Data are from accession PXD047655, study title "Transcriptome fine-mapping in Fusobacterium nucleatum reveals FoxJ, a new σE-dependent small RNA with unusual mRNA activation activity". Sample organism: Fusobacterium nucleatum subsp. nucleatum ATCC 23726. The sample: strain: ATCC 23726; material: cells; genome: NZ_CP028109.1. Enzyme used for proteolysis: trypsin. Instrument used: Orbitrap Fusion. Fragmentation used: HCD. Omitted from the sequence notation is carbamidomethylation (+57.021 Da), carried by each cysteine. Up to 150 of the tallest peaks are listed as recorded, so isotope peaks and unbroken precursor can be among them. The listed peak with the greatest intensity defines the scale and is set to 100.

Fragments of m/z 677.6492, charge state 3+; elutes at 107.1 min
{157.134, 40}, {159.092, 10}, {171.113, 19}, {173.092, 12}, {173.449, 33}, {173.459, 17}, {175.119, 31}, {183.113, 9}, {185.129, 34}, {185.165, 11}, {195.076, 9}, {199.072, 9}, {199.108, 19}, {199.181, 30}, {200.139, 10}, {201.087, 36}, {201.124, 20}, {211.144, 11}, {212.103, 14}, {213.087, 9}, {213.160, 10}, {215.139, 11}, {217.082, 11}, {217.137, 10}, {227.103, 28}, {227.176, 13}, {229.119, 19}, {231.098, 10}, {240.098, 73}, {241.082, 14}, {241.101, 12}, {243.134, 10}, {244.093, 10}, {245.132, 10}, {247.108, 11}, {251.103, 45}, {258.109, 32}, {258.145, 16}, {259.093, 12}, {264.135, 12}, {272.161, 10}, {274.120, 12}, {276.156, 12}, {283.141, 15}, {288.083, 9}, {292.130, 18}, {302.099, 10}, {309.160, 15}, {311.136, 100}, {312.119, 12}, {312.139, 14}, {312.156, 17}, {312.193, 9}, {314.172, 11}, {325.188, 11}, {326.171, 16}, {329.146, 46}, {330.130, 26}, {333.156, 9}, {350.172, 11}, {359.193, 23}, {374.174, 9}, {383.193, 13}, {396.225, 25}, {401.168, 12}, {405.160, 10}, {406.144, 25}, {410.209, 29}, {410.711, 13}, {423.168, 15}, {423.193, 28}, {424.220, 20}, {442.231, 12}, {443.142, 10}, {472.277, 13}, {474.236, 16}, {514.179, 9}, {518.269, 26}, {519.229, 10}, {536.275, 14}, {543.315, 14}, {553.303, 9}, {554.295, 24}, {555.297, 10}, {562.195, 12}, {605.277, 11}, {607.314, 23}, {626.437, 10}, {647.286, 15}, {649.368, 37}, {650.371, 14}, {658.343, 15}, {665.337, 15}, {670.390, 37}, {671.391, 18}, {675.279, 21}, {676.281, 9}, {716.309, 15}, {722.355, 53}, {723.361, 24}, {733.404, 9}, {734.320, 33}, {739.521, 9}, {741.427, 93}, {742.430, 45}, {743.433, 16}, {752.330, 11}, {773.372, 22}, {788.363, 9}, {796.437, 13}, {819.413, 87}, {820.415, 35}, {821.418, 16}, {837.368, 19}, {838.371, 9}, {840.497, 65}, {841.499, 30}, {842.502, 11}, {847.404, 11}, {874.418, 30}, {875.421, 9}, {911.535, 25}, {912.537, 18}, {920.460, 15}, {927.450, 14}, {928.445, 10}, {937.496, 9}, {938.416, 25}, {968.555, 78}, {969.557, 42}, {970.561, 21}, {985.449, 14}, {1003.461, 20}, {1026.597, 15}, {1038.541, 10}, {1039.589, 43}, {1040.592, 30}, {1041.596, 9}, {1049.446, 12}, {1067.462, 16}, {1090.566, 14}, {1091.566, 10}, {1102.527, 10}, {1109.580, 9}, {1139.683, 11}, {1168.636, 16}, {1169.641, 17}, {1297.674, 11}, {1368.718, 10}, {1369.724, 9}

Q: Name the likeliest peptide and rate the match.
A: QYMLESIVETDDALM[+15.9949]EK, near certain

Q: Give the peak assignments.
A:
276.156 → y2
423.193 → y3
536.275 → y4
607.314 → y5
837.368 → y7
938.416 → y8
1067.462 → y9
292.130 → b2
423.168 → b3
752.330 → b6
258.145 → y2-H2O
359.193 → y3-CH4SO
472.277 → y4-CH4SO
518.269 → y4-H2O
543.315 → y5-CH4SO
658.343 → y6-CH4SO
773.372 → y7-CH4SO
874.418 → y8-CH4SO
1003.461 → y9-CH4SO
1049.446 → y9-H2O
1102.527 → y10-CH4SO
274.120 → b2-H2O
405.160 → b3-H2O
406.144 → b3-NH3
519.229 → b4-NH3
647.286 → b5-H2O
734.320 → b6-H2O
847.404 → b7-H2O
264.135 → a2
838.371 → y7 iso1
875.421 → y8-CH4SO iso1